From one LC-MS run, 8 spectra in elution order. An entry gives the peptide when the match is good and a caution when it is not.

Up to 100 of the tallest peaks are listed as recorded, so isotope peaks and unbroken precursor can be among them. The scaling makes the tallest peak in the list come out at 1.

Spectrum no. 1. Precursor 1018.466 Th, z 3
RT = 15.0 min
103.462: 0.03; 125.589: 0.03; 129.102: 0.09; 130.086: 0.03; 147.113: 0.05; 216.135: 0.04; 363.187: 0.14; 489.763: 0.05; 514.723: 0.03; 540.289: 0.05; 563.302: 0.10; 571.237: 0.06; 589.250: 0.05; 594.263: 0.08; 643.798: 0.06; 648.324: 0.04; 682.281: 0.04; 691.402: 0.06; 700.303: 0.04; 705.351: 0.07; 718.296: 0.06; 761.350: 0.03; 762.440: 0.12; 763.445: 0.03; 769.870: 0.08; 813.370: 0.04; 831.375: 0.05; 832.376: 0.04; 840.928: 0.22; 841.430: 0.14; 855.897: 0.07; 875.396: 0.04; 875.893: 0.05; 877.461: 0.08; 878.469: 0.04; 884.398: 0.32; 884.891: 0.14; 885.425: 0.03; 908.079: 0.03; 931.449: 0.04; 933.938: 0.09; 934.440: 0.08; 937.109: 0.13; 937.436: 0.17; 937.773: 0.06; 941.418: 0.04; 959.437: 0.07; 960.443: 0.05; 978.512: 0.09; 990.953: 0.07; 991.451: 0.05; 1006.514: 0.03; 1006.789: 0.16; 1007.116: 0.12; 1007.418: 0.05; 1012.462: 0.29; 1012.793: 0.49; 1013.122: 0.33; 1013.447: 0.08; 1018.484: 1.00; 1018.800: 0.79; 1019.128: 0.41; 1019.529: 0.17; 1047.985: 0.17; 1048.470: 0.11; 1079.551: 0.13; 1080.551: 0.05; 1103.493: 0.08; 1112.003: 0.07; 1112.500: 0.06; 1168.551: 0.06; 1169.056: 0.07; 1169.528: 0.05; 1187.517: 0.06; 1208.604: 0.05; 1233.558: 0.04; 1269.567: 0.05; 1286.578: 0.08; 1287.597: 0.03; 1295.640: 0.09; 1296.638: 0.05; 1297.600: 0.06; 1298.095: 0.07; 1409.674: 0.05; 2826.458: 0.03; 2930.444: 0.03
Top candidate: none found

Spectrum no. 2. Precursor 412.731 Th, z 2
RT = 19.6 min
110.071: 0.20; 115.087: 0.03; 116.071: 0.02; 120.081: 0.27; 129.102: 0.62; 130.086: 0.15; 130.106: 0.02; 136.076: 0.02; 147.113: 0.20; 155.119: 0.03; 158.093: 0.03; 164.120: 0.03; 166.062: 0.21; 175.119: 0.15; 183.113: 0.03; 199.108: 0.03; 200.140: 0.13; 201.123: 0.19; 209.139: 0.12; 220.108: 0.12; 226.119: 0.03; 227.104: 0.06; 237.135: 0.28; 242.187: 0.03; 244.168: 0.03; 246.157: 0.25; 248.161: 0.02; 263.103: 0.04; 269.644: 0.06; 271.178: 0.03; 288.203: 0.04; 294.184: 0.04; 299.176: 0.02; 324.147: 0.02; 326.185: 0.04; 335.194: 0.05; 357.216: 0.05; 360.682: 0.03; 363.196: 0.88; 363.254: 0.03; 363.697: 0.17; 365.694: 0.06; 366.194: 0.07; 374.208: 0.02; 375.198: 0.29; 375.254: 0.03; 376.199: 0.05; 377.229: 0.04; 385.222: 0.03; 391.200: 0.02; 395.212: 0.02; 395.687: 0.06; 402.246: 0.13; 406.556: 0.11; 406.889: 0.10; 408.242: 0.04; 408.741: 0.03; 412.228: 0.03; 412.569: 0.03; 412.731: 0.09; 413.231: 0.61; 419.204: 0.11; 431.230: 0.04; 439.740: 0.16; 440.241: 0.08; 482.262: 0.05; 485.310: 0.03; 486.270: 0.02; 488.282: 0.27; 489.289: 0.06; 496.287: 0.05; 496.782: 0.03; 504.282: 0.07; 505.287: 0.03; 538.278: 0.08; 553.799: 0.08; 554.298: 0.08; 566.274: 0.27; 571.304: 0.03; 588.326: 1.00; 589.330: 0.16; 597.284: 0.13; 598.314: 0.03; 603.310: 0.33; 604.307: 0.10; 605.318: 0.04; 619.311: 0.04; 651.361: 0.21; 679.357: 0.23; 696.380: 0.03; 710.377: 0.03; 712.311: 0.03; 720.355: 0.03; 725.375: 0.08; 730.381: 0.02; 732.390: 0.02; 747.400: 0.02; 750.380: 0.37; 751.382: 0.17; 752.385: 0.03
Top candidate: no confident match

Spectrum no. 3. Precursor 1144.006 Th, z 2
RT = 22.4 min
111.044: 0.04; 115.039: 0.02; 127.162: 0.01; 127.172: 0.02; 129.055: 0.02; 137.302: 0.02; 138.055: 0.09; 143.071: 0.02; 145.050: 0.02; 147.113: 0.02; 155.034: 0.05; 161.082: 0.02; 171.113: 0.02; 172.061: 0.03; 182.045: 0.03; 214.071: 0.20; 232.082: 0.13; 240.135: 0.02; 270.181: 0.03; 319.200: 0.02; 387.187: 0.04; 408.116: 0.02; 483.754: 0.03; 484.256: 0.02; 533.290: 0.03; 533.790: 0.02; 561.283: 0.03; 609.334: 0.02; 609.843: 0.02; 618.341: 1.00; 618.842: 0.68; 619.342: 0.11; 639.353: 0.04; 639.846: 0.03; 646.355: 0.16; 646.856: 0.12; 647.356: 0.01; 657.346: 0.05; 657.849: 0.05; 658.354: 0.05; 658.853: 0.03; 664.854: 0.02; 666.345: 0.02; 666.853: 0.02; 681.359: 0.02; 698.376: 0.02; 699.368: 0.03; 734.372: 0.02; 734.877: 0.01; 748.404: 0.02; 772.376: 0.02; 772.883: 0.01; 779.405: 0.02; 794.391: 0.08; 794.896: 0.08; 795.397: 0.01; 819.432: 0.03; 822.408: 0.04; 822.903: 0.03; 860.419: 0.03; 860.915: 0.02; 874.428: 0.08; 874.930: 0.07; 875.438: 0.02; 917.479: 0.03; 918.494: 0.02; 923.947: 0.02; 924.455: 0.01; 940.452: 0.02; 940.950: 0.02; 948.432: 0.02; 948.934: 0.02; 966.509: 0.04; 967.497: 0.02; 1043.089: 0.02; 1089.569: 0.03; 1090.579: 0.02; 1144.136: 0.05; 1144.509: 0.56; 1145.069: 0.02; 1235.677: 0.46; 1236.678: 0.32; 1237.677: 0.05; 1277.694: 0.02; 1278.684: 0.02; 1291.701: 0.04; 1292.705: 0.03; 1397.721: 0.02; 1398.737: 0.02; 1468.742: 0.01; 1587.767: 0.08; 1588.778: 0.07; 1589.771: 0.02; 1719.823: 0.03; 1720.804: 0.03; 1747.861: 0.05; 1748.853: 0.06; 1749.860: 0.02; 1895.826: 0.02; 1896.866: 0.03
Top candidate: unassigned

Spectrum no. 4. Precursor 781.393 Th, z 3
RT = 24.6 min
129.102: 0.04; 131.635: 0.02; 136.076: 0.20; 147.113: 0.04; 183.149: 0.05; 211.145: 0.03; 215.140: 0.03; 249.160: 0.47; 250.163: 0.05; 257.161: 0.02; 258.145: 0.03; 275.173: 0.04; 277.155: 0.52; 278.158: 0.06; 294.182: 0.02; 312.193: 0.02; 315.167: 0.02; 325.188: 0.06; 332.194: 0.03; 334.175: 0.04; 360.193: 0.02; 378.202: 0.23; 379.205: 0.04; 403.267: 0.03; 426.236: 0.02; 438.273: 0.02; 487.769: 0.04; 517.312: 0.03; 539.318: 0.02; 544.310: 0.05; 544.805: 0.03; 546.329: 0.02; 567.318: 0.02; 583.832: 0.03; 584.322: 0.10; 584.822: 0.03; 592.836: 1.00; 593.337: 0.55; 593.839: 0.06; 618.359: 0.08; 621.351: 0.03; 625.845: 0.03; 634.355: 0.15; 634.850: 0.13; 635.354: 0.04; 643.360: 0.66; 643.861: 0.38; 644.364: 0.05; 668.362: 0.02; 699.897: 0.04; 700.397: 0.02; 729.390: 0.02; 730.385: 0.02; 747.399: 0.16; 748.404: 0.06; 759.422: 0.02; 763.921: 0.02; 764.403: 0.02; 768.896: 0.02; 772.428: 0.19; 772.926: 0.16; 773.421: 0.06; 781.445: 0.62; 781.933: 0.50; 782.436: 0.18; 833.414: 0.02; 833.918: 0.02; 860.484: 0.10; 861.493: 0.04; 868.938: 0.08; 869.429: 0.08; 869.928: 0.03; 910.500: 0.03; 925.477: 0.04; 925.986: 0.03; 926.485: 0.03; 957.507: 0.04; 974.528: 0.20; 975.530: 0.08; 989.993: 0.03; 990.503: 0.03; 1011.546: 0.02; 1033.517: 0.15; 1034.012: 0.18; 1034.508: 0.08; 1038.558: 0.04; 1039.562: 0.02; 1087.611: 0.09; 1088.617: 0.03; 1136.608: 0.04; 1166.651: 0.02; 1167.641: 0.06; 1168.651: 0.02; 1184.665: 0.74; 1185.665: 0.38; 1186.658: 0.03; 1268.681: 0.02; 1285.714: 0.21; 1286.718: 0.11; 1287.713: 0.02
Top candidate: none found
Part of the spectrum fits: YLTPLNIETNKQK (2+, m/z 781.44): 147.113: y1; 275.173: y2; 277.155: b2; 378.202: b3; 403.267: y3; 517.312: y4; 618.359: y5; 747.399: y6; 860.484: y7; 974.528: y8; 1087.611: y9; 1184.665: y10; 1285.714: y11

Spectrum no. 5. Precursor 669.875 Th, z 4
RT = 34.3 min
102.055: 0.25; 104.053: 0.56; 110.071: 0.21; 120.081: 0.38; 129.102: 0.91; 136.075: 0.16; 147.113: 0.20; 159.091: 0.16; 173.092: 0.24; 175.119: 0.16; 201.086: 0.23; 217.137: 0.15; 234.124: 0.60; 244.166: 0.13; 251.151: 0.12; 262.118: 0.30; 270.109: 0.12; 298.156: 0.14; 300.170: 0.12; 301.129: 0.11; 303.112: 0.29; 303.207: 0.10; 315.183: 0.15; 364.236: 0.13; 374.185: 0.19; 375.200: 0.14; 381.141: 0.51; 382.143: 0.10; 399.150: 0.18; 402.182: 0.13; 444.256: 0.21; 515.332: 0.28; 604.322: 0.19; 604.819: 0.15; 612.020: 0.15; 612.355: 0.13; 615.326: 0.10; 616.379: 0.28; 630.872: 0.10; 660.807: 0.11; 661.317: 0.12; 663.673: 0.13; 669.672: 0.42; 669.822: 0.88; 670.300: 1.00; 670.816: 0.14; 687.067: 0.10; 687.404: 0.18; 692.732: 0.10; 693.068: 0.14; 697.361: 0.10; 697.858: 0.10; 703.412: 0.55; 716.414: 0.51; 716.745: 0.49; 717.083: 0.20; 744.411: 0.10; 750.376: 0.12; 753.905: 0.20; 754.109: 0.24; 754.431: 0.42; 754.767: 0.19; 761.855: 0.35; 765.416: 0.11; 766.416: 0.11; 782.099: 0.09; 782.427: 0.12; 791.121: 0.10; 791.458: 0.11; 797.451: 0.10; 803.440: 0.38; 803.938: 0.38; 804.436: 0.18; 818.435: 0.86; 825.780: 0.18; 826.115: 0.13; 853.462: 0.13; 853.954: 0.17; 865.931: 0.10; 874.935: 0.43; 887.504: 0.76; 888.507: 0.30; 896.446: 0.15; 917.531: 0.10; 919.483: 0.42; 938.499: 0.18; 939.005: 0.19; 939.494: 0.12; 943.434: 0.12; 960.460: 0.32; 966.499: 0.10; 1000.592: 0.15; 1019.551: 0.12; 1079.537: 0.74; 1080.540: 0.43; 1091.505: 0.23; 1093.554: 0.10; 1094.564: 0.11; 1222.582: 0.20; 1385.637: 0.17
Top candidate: EGTELAELHEQIVVKLPMIKDGVK, probability 90%
Modifications: none
Protein: Probable transaldolase (tal, F0R9Y7)
Peak labels: 147.113: y1; 303.207: y3; 887.504: y8; 444.256: y8 2+; 1000.592: y9; 917.531: y16 2+; 612.020: y16 3+; 692.732: y18 3+; 716.414: y19 3+; 754.109: y20 3+; 129.102: y1-H2O; 270.109: b3-H2O; 399.150: b4-H2O; 1091.505: b10-H2O; 102.055: a1; 104.053: immonium M; 110.071: immonium H; 612.355: y16 3+ M+1; 693.068: y18 3+ M+1; 716.745: y19 3+ M+1; 717.083: y19 3+ M+2; 888.507: y8 M+1
Looks chimeric with: NFILHYGDMTDSTNLIR (3+, m/z 670.67): 175.119: y1; 262.118: b2; 515.332: y4; 616.379: y5; 703.412: y6; 818.435: y7; 919.483: y8; 960.460: b8; 1222.582: y11; 1385.637: y12

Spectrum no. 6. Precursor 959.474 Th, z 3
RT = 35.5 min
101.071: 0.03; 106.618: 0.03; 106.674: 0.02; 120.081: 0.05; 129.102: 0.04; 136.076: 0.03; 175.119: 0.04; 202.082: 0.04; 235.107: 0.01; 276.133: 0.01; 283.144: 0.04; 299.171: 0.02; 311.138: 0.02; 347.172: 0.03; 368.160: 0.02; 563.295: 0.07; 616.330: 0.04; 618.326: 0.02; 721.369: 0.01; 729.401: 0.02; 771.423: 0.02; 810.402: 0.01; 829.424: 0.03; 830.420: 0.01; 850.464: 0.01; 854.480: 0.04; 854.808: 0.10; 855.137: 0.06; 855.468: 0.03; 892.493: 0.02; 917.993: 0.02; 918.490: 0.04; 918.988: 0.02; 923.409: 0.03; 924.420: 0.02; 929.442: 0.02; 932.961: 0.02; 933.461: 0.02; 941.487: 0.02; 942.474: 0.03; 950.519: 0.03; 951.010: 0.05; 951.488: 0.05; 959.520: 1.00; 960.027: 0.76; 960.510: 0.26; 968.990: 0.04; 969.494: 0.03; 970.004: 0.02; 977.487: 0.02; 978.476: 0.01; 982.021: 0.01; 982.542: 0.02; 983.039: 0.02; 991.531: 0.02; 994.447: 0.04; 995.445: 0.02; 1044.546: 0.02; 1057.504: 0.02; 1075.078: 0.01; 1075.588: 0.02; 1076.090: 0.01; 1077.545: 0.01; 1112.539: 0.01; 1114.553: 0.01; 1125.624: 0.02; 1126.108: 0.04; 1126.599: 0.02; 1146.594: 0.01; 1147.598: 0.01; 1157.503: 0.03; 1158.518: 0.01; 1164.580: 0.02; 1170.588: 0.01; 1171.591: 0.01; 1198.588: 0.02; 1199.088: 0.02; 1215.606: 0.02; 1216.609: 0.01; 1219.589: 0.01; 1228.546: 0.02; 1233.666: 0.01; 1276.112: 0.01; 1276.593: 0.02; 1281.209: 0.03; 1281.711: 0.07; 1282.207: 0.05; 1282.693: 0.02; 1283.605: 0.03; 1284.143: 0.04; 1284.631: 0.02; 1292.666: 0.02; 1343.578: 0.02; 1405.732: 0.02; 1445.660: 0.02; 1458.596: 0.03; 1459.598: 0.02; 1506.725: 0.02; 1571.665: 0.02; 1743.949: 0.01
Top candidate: FYGLDQDNNEKFLFTSEVLPEDKK, probability 90%
Modifications: none
Protein: Metallophosphoesterase (Celly_1626, F0RAA6)
Peak labels: 616.330: y5; 1044.546: y9; 1292.666: y11; 1198.588: y20 2+; 311.138: b2; 368.160: b3; 129.102: y1-H2O; 283.144: a2; 101.071: immonium Q; 120.081: immonium F; 136.076: immonium Y; 1199.088: y20 2+ M+1
Looks chimeric with: ANLLGYATHANFVLEER (2+, m/z 959.50): 175.119: y1; 299.171: b3; 941.487: b9; 1215.606: y10; 1506.725: y13

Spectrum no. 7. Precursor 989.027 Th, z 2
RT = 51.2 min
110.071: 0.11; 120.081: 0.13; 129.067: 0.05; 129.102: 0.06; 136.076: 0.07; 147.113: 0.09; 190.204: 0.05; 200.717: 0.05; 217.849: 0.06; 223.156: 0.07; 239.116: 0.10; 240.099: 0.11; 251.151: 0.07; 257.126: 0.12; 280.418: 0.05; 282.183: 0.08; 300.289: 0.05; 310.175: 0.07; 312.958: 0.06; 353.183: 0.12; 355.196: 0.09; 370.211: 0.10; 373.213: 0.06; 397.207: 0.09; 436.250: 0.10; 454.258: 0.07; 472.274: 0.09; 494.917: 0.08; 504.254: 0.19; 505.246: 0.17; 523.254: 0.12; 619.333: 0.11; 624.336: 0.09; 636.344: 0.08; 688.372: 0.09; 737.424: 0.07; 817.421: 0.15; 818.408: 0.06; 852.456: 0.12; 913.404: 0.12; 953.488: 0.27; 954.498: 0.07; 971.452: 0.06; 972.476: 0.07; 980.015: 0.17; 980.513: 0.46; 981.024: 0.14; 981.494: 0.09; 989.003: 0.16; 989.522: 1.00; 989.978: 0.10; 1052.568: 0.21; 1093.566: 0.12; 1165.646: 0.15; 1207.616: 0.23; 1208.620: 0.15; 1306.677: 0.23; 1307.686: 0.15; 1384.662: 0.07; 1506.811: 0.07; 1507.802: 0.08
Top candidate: unknown
Part of the spectrum fits: VTVTAPETGGIDQDLSSMLVTDLNLSYK (3+, m/z 989.84): 147.113: y1; 310.175: y2; 397.207: y3; 472.274: b5; 624.336: y5; 737.424: y6; 953.488: y8; 1052.568: y9; 1165.646: y10; 1384.662: b14

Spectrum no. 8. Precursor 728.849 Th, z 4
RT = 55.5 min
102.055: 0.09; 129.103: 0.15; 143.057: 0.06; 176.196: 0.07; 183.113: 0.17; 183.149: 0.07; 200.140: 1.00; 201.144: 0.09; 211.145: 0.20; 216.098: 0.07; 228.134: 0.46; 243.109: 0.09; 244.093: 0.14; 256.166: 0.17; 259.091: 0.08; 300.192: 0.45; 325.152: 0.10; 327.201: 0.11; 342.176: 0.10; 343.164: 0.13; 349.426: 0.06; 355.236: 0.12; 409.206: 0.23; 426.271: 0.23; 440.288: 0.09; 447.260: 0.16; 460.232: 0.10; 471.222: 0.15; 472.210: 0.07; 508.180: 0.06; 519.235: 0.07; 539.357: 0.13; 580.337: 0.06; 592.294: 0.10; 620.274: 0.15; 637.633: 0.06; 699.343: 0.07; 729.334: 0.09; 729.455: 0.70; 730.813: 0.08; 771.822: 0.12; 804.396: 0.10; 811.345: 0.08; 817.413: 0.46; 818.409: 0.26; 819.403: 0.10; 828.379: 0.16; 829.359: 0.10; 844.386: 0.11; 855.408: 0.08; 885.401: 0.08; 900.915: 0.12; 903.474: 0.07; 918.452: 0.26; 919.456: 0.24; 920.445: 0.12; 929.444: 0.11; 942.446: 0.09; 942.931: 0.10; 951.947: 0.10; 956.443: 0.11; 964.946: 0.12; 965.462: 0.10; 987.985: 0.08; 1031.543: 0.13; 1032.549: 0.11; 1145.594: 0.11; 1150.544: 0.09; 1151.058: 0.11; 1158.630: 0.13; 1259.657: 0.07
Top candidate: no peptide assigned

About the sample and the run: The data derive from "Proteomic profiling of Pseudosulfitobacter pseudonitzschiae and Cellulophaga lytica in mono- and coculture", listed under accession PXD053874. Species listed for the study: Cellulophaga lytica and Pseudosulfitobacter pseudonitzschiae. The study examines how coculture on agar affects the proteomes of the marine bacteria Pseudosulfitobacter pseudonitzschiae SW and Cellulophaga lytica PlyA2, which interact through microbial hitchhiking. Monocultures of each strain and cocultures were grown on rich marine agar, with four biological replicate plates per condition, and analysed by label-free shotgun proteomics. Sample details: material: cells from agar colonies; medium: RMAR agar (1.2% agar). Proteins were digested with trypsin. The mass spectrometer used was Orbitrap Exploris 480, with HCD as the fragmentation method.